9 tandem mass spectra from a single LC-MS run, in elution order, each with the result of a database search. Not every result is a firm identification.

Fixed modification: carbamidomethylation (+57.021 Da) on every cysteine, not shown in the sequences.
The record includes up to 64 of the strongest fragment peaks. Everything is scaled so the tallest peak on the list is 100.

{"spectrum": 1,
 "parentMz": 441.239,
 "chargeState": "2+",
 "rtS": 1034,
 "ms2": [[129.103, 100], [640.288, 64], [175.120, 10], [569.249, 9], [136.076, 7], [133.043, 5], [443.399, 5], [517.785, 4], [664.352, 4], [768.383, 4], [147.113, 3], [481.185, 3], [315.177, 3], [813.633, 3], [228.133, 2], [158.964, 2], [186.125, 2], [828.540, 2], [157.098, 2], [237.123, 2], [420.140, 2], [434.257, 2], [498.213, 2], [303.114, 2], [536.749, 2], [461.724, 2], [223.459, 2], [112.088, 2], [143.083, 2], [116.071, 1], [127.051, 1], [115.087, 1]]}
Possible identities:
#1 LKAACYR (confidence 95%)
Peak annotations:
175.12 → y1 +R
498.21 → y3 +CY
569.25 → y4 +A
640.29 → y5 +A
768.38 → y6 +K
481.19 → y3-NH3
303.11 → int(AAC)
112.09 → imm. R-NH3
133.04 → imm. C(cam)
136.08 → imm. Y

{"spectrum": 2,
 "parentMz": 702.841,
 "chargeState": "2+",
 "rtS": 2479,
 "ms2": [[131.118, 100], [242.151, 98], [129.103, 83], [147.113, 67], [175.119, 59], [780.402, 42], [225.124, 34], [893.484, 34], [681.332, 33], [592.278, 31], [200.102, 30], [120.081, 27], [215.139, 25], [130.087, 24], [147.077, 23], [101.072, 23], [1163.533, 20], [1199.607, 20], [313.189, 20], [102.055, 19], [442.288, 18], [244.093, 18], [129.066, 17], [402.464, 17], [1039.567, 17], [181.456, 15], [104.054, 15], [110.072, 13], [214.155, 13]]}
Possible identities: no reliable match

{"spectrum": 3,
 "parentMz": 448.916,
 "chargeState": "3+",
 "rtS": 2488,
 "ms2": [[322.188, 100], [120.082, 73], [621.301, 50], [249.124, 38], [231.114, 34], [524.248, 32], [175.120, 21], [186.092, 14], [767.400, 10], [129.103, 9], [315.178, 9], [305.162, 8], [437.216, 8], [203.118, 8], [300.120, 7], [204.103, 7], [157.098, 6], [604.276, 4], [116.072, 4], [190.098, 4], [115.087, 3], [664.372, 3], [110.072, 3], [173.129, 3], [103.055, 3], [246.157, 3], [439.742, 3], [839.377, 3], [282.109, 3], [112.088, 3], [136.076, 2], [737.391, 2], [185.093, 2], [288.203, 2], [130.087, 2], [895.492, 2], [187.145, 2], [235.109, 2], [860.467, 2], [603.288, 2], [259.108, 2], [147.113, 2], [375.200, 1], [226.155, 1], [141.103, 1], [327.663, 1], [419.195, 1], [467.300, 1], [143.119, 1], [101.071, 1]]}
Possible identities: unidentified

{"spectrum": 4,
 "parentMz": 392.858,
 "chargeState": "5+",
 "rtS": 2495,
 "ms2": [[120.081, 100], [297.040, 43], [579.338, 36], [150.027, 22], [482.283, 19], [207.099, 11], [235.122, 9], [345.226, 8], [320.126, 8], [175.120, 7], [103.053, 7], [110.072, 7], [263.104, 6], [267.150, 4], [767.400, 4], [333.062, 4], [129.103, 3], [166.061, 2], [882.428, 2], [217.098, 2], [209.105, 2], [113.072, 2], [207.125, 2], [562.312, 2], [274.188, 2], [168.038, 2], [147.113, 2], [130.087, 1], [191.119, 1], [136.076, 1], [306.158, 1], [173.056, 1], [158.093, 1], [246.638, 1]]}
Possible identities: no peptide assigned
Several fragments fit a peptide of similar m/z: FFDGMPHAVR, charge 3, m/z 392.86; its peaks: y1 175.12, y2 274.19, y3 345.23, y4 482.28, y5 579.34, y7 767.40, y8 882.43

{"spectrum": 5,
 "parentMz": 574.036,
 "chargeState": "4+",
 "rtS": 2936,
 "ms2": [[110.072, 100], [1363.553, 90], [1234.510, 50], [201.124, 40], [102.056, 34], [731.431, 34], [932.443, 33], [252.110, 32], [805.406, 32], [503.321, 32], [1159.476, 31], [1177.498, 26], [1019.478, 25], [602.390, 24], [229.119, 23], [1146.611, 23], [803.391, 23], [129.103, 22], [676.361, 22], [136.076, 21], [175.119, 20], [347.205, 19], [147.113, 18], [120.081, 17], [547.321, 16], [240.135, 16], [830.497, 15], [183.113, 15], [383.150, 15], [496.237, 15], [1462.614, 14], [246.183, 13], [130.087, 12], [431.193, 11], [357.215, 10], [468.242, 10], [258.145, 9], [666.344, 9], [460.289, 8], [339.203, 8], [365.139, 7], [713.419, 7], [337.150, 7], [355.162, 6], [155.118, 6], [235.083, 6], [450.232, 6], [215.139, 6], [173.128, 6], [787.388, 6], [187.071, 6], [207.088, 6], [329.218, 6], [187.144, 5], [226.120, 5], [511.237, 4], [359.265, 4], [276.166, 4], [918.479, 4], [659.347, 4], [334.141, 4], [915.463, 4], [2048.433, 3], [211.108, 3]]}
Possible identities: unidentified
Several fragments fit a peptide of similar m/z: HNMILGHESCGEVVEVGSLVK, charge 4, m/z 574.29; its peaks: y1 147.11, y2 246.18, b2 252.11, y3 359.27, b3 383.15, b4 496.24, y5 503.32, y6 602.39, b6 666.34, y7 731.43, y8 830.50, b8 932.44, b9 1019.48

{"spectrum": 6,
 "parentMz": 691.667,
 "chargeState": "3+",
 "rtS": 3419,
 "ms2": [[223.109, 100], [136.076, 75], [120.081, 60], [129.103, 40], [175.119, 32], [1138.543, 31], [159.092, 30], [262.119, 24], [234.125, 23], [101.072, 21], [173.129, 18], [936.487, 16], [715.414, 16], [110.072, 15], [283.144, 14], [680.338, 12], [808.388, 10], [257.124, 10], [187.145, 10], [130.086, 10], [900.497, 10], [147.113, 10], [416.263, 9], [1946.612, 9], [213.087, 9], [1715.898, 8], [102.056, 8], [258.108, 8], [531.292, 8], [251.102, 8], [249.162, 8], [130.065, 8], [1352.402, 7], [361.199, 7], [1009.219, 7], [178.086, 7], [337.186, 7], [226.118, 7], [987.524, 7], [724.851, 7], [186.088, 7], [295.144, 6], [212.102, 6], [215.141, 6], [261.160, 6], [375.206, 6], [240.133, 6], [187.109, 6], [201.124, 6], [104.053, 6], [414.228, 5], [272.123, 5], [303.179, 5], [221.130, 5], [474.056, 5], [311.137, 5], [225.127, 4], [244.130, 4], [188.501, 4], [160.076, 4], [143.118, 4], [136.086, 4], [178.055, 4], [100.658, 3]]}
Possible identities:
#1 SYNFLYFSDKQEQTFR (confidence 80%)
Peak annotations:
175.12 → y1 +R
680.34 → y5
808.39 → y6 +Q
936.49 → y7 +K
1138.54 → y9 +SD
724.85 → y11++ +YF
251.10 → b2 +SY
223.11 → a2
234.13 → int(NF-CO)
244.13 → int(DK)
258.11 → int(QE)
261.16 → int(FL)
262.12 → int(NF)
283.14 → int(YF-CO)
311.14 → int(YF)
375.21 → int(NFL)
101.07 → imm. Q
102.06 → imm. E
120.08 → imm. F
136.08 → imm. Y

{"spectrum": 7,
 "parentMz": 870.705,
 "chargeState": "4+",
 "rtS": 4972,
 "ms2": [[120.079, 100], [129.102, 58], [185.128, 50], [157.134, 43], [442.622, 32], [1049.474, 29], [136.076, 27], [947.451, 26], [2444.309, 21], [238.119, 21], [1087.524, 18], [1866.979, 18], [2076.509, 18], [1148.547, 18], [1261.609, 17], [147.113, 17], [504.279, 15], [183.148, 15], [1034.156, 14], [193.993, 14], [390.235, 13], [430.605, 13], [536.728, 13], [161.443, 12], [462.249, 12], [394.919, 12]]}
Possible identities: no peptide assigned

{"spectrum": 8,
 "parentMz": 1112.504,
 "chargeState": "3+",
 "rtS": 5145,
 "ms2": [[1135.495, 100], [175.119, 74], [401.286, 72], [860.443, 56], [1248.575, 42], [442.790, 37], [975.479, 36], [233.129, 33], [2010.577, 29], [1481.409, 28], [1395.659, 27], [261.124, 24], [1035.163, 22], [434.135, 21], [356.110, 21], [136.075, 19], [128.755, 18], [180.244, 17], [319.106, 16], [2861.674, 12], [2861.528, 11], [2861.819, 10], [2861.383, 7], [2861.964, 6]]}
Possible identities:
#1 QEDAVEWLPYLCGTDYFICDGSEADLIR (confidence 90%)
Peak annotations:
175.12 → y1 +R
401.29 → y3 +LI
860.44 → y8
975.48 → y9 +D
1135.50 → y10 +C
1248.58 → y11 +I
1395.66 → y12 +F
356.11 → b3-NH3
233.13 → int(PY-CO)
261.12 → int(PY)
319.11 → int(CGT)
434.14 → int(CGTD)
136.08 → imm. Y

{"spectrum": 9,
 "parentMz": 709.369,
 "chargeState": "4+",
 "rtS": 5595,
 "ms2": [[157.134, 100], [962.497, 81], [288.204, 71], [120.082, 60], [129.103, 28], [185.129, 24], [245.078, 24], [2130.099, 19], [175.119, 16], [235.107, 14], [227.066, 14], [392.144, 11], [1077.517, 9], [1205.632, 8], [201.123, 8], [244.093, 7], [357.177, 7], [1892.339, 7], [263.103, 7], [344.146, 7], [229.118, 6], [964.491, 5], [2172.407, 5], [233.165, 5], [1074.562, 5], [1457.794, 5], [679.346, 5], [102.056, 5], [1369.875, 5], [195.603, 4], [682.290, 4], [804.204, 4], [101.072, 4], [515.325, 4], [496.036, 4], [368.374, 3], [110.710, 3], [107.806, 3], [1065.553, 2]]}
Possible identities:
#1 AIEDFIQDILDDIKKDPSVFEDIR (confidence 90%)
Peak annotations:
175.12 → y1 +R
288.20 → y2 +I
679.35 → y5 +FED
962.50 → y8 +PSV
1077.52 → y9 +D
1205.63 → y10 +K
185.13 → b2 +AI
157.13 → a2
201.12 → int(DI-CO)
227.07 → int(ED-H2O)
229.12 → int(DI)
235.11 → int(DF-CO)
244.09 → int(QD)
245.08 → int(ED)
263.10 → int(DF)
344.15 → int(LDD)
357.18 → int(IQD)
392.14 → int(EDF)
101.07 → imm. Q
102.06 → imm. E
120.08 → imm. F

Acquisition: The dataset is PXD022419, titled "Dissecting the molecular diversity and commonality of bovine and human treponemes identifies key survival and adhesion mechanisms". Conditions of this sample: material: cell pellet. Proteins were proteolysed with trypsin. The mass spectrometer was Q Exactive.